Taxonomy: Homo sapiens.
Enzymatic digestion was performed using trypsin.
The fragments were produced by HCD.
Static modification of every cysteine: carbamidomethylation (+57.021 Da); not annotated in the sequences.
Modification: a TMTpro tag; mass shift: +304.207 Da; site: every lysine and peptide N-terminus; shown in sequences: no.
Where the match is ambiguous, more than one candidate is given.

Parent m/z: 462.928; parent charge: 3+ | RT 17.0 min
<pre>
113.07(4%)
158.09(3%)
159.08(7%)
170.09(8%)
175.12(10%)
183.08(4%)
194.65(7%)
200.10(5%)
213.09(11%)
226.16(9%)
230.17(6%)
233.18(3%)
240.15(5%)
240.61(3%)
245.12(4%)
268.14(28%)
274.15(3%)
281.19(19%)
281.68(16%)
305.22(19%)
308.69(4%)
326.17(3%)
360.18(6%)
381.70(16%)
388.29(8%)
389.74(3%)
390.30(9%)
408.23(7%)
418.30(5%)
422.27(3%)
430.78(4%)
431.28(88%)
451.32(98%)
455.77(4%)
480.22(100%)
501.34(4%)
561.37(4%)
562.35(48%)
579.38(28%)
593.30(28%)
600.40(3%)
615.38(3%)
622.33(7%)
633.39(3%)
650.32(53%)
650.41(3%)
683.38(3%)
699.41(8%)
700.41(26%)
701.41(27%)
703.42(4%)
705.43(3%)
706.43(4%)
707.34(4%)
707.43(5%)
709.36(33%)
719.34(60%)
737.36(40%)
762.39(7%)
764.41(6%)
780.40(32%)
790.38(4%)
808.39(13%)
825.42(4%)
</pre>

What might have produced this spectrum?
CQGSAQK, probability 0.95

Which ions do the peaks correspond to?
{"y1": 451.32, "b4-H2O": 719.34, "b3": 650.32, "y2-NH3": 562.35, "b4": 737.36, "a4": 709.36, "a5": 780.40, "y2": 579.38, "b2": 593.30, "intact tag": 305.22, "y2-NH3²⁺": 281.68, "b5": 808.39, "y1²⁺": 226.16, "int SA": 159.08, "a3": 622.33, "int AQ": 200.10, "y2-H2O": 561.37, "b5-H2O": 790.38, "y3-NH3": 633.39, "y3": 650.41}

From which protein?
E3 ubiquitin-protein ligase TRIM38 (TRIM38, O00635), residues 237 to 243.